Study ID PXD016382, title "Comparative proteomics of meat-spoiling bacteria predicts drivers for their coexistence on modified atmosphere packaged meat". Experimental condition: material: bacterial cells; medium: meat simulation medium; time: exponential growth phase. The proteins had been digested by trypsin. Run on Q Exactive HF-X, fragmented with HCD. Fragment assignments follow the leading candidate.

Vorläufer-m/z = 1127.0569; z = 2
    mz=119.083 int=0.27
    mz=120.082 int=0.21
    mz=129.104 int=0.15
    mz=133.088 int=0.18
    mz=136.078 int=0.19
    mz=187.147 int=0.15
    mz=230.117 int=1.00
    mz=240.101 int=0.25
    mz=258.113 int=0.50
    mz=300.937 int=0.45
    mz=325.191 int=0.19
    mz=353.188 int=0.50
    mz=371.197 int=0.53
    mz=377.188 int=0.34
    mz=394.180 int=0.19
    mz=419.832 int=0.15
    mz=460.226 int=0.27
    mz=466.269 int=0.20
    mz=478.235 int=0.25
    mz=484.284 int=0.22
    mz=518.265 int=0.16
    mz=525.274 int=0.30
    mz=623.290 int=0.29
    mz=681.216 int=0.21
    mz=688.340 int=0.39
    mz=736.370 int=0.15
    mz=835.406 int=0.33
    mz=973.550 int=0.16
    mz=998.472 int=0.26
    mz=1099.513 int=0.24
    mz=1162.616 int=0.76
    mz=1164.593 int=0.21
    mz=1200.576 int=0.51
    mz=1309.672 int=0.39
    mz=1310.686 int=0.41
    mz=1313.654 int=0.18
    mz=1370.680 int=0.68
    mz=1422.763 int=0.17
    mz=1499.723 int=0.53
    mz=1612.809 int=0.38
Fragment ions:
525.274,y4
688.340,y5
835.406,y6
998.472,y7
1099.513,y8
1200.576,y9
1313.654,y10
1370.680,y11
1499.723,y12
1612.809,y13
230.117,b2
377.188,b3
478.235,b4
129.104,y1-H2O
460.226,b4-H2O
623.290,b5-H2O
736.370,b6-H2O
120.082,F immonium
136.078,Y immonium
Leading candidate: TQFTYLEGLTTYFYTNYK, secure, 99%
Modified residues: none | Elemental formula: C108H149N21O32 | Monoisotopic mass: 2252.0678 Da | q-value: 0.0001 | Protein match: Glycosyl transferase family 1 domain-containing protein (CNY62_04685, A0A1D2LXV5) | Location: 462-479 | Measured neutral mass: 2252.099 Da